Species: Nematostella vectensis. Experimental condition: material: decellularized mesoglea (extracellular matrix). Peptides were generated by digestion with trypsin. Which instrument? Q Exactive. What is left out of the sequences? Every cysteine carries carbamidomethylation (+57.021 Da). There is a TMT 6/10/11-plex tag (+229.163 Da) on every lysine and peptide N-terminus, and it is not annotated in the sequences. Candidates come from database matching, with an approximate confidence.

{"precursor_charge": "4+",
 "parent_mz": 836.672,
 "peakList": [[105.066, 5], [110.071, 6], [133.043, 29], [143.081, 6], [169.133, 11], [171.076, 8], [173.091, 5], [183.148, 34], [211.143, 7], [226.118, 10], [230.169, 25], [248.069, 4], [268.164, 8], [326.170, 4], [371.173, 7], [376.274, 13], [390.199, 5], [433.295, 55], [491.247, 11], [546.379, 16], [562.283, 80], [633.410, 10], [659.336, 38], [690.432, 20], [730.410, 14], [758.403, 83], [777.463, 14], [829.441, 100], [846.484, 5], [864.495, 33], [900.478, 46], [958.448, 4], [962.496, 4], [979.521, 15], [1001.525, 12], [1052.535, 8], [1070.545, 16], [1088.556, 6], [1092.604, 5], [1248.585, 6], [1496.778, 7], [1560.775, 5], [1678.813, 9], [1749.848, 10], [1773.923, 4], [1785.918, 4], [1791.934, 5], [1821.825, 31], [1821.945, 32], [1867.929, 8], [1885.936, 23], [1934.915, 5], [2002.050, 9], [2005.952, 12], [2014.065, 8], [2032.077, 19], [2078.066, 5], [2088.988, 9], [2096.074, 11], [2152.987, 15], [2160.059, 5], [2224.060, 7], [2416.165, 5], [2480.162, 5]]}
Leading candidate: CTAPVAATSCPIPIDLAM(ox)VLDSSGSIGK, carrying a calcium ion in place of two protons (+37.947 Da) at an undetermined site
Chance of being right: 0.85
Lower-ranked matches: none close
Protein's organism: Nematostella vectensis
What each peak is:
| m/z | ion |
|---|---|
| 376.274 | y1 |
| 433.295 | y2 |
| 546.379 | y3 |
| 633.410 | y4 |
| 690.432 | y5 |
| 777.463 | y6 |
| 864.495 | y7 |
| 979.521 | y8 |
| 1092.604 | y9 |
| 1885.936 | y16 |
| 2096.074 | y18 |
| 390.199 | b1 |
| 491.247 | b2 |
| 562.283 | b3 |
| 659.336 | b4 |
| 758.403 | b5 |
| 829.441 | b6 |
| 900.478 | b7 |
| 1001.525 | b8 |
| 1088.556 | b9 |
| 1248.585 | b10 |
| 1821.825 | b15 |
| 1934.915 | b16 |
| 2005.952 | b17 |
| 2152.987 | b18 |
| 2480.162 | b21 |
| 846.484 | y7-18 |
| 962.496 | y8-17 |
| 1821.945 | y16-64 |
| 1867.929 | y16-18 |
| 2032.077 | y18-64 |
| 2078.066 | y18-18 |
| 1070.545 | b9-18 |
| 2088.988 | b18-64 |
| 2416.165 | b21-64 |
| 730.410 | a5 |
| 143.081 | internal AA |
| 173.091 | internal TA |
| 183.148 | internal PI-28 |
| 211.143 | internal PI |
| 248.069 | internal SC |
| 268.164 | internal APV |
| 371.173 | internal CPI |
| 133.043 | imm. C(cam) |
| 230.169 | tag ion |